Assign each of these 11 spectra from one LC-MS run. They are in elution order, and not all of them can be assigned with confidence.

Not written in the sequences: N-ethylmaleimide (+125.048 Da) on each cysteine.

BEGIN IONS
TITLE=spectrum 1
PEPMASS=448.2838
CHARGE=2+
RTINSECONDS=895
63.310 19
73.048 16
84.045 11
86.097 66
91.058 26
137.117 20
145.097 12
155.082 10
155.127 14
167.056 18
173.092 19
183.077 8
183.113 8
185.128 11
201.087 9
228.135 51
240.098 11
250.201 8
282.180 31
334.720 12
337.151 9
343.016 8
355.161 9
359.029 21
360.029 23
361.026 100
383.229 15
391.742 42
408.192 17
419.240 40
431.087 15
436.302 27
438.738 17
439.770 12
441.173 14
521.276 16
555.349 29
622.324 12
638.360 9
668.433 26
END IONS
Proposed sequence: LNLK[Label:13C(6)15N(2)]HPR[Label:13C(6)15N(4)] (almost certain, 99%)
Mods: a heavy SILAC label on K4 and a heavy SILAC label on R7 | Calculated monoisotopic mass: 894.5518 Da | Intensity explained: 40%
Peaks accounted for:
86.097: immonium L/I
228.135: b2
391.742: y6^2
419.240: y3
282.180: y2
555.349: y4
668.433: y5
383.229: y6-17^2
439.770: prec-17^2
334.720: y5^2
185.128: y1

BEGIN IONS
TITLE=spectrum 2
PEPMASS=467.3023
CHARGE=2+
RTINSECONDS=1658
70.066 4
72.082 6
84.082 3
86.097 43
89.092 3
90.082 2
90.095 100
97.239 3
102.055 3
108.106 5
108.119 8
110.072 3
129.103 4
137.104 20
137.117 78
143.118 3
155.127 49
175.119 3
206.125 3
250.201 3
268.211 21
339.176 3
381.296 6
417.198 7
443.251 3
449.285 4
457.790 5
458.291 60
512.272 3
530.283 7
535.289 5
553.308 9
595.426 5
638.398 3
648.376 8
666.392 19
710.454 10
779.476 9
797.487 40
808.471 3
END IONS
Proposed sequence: K[Label:13C(6)15N(2)]SDTIIIK[Label:13C(6)15N(2)] (almost certain, 99%)
Mods: a heavy SILAC label on K1 and a heavy SILAC label on K8 | Calculated monoisotopic mass: 932.5877 Da | Intensity explained: 55% | Organism: Drosophila melanogaster
Peaks accounted for:
137.117: y1-18
155.127: y1
86.097: immonium L/I
797.487: y7
268.211: y2
666.392: b6
710.454: y6
779.476: b7
553.308: b5
648.376: b6-18
417.198: int SDTI
381.296: y3
595.426: y5
638.398: a6
339.176: b3
250.201: y2-18
443.251: int DTII

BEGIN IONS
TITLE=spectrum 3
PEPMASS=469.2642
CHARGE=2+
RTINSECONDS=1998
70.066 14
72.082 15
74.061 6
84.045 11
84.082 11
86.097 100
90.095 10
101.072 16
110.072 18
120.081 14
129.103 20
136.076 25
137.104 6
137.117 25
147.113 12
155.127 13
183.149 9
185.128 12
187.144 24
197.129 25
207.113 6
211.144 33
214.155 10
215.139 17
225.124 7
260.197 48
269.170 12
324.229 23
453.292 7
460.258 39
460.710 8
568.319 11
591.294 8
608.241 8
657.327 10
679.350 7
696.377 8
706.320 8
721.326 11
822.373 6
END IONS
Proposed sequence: QLQDALNK[Label:13C(6)15N(2)] (highly likely, 95%)
Mods: a heavy SILAC label on K8 | Calculated monoisotopic mass: 936.5120 Da | Intensity explained: 39% | Organism: Drosophila melanogaster
Peaks accounted for:
86.097: immonium L/I
460.258: prec-18^2
137.117: y1-18
101.072: a1
155.127: y1
269.170: y2
568.319: y5
84.045: immonium Q-17
214.155: a2
696.377: y6
453.292: y4
679.350: y6-17
225.124: b2-17

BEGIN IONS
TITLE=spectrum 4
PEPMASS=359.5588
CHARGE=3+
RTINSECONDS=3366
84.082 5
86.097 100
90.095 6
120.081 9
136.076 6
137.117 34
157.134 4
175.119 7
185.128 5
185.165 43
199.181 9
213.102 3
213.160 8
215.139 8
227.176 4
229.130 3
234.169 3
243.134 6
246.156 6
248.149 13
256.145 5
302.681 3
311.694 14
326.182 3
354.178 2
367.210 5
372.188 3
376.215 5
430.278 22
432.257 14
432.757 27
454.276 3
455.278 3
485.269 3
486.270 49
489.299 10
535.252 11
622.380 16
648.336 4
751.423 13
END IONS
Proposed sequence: VIIEK[Label:13C(6)15N(2)]PFGR[Label:13C(6)15N(4)] (almost certain, 99%)
Mods: a heavy SILAC label on K5 and a heavy SILAC label on R9 | Calculated monoisotopic mass: 1075.6509 Da | Intensity explained: 68% | Organism: Drosophila melanogaster
Peaks accounted for:
86.097: immonium L/I
486.270: y4
185.165: a2
432.757: y7^2
622.380: y5
311.694: y5^2
751.423: y6
489.299: y8^2
120.081: immonium F
199.181: int II-28
215.139: int IE-28
213.160: b2
243.134: int IE
367.210: y6-18^2
376.215: y6^2
185.128: y1
227.176: int II
234.169: int K[Label:13C(6)15N(2)]P
372.188: y3-17

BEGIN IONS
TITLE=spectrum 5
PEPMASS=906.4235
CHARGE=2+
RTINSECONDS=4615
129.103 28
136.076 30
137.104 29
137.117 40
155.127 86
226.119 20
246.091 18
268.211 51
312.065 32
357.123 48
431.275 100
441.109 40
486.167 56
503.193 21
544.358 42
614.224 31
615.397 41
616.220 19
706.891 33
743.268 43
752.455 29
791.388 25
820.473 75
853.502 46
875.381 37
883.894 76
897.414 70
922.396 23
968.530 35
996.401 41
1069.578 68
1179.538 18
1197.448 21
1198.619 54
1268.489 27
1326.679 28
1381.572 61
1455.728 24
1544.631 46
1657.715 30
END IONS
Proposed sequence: CQEQETDTHALYIK[Label:13C(6)15N(2)] (almost certain, 99%)
Mods: a heavy SILAC label on K14 | Calculated monoisotopic mass: 1810.8287 Da | Intensity explained: 67%
Peaks accounted for:
431.275: y3
155.127: y1
897.414: prec-18^2
1069.578: y9
1381.572: b11
486.167: b3
1198.619: y10
268.211: y2
357.123: b2
1544.631: b12
853.502: y7
743.268: b5
544.358: y4
615.397: y5
137.117: y1-18
968.530: y8
614.224: b4
1657.715: b13
136.076: immonium Y
752.455: y6
1326.679: y11
1268.489: b10
1455.728: y12
1197.448: b9

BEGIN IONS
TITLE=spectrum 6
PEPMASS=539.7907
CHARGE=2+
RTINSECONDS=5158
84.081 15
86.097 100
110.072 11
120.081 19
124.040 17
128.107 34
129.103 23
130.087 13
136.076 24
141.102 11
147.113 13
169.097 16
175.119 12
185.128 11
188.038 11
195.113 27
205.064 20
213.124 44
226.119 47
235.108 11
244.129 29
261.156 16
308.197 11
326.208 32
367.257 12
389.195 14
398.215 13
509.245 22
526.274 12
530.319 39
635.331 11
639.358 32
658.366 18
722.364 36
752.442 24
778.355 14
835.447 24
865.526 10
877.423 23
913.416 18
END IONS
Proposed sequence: GSVLSFVSM[Oxidation]K[Label:13C(6)15N(2)] (more likely than not, 70%)
Peaks accounted for:
86.097: immonium L/I
226.119: b3-18
722.364: y6
244.129: b3
835.447: y7
120.081: immonium F
658.366: y6-64
389.195: y3
635.331: y5

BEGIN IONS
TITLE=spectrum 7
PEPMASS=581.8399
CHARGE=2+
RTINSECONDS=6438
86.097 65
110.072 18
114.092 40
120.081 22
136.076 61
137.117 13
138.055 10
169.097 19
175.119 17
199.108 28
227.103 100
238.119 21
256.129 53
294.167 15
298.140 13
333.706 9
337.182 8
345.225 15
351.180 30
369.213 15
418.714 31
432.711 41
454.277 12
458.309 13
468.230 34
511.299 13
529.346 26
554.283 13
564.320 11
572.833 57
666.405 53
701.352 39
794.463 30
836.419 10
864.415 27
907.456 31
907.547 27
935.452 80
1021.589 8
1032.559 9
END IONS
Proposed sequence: [Acetyl]-VNLQHALGLR (highly likely, 85%)
Mods: acetylation on the N-terminus | Calculated monoisotopic mass: 1161.6618 Da | Intensity explained: 43%
Peaks accounted for:
86.097: immonium L/I
572.833: prec-18^2
256.129: b2
666.405: y6
114.092: a1
794.463: y7
907.547: y8
529.346: y5
238.119: b2-18
110.072: immonium H
175.119: y1
345.225: y3
369.213: b3
511.299: y9^2
458.309: y4
454.277: y8^2
333.706: y6^2
1021.589: y9

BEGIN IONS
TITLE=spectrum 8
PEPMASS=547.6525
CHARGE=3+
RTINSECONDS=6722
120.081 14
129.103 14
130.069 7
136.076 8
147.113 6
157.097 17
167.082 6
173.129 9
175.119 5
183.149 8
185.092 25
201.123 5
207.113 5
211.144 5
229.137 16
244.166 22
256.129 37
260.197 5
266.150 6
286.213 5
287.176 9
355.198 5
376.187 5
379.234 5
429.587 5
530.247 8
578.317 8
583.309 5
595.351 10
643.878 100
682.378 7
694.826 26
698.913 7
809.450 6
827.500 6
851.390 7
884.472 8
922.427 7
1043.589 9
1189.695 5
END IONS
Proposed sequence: [Acetyl]-AAAVPPALVVLSHEPK (less likely, 35%)
Peaks accounted for:
643.878: y12^2
256.129: b3
185.092: b2
244.166: y2
157.097: a2
129.103: y1-18
595.351: y11^2
173.129: int LS-28
266.150: int PPA
809.450: y7
147.113: y1
167.082: b2-18
1189.695: y11
201.123: int LS
379.234: int PPAL
355.198: b4

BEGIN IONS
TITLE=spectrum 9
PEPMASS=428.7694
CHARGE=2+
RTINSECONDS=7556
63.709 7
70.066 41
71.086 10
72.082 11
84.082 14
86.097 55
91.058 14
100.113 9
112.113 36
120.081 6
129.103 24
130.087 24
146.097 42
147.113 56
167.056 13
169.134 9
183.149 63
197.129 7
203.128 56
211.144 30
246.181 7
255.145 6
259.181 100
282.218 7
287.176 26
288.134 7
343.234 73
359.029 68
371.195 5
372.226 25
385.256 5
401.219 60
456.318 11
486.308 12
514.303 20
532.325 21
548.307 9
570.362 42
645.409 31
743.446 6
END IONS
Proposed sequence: unassigned

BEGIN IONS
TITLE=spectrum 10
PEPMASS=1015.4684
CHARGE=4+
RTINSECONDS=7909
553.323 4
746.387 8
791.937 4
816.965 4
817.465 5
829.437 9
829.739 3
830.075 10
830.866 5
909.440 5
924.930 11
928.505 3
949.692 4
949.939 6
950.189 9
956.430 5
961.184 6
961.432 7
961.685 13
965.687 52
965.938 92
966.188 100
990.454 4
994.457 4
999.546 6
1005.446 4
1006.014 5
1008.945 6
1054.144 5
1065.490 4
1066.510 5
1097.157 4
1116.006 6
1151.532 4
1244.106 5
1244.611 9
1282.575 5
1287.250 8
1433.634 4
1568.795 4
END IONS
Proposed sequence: VVPASTSQ[Deamidated]QFFSGASDFATICKPAPYSHDEEAM[Oxidation]LER (less likely, 25%) / VVPASTSQQ[Deamidated]FFSGASDFATICKPAPYSHDEEAM[Oxidation]LER (less likely, 25%) / VVPASTSQQFFSGASDFATICKPAPYSHDEEAM[Oxidation]LER selected as M+1 (less likely, 10%)
The 1 Da shift has two readings: isotope or deamidation.
Peaks accounted for, taking the likeliest candidate:
966.188: y34^4 M+1
965.938: y34^4
1008.945: y16^2
1116.006: y18^2
830.866: y14^2
1282.575: y21^2
1054.144: y27^3
1433.634: y25^2
1151.532: y19^2
1065.490: y17^2

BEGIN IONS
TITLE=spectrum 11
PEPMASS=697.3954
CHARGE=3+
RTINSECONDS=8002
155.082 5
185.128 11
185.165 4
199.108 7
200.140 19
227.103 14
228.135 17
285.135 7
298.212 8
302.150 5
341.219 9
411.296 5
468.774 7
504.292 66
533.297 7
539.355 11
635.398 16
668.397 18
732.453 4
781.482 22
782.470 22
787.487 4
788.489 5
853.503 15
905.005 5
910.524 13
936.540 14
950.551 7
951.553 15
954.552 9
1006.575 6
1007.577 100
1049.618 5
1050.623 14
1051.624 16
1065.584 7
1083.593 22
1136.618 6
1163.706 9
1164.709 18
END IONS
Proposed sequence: K[Label:13C(6)15N(2)]IQSGLFATEPELEQLIR[Label:13C(6)15N(4)] (almost certain, 99%)
Mods: a heavy SILAC label on K1 and a heavy SILAC label on R18 | Calculated monoisotopic mass: 2089.1538 Da | Intensity explained: 70%
Peaks accounted for:
1007.577: y8
504.292: y8^2
781.482: y6
782.470: b7
1083.593: b10
668.397: y5
635.398: b6
853.503: b8
936.540: b9-18
227.103: int EP
910.524: y7
539.355: y4
185.128: y1
954.552: b9
298.212: y2
468.774: b9-18^2
533.297: b10-18^2
199.108: int EP-28
1065.584: b10-18
1136.618: y9
411.296: y3

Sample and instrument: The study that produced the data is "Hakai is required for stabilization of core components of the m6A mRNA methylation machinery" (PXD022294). The sample material stems from Drosophila melanogaster. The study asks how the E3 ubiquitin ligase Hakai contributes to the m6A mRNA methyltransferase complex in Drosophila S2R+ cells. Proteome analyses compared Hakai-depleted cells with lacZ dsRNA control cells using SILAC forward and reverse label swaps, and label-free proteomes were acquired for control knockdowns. The sample: strain: S2R+; material: cells; silac mix: Hakai knockdown (heavy) vs lacZ control knockdown (light), forward. For digestion, trypsin was used. Precursors were fragmented using HCD; instrument: Q Exactive Plus.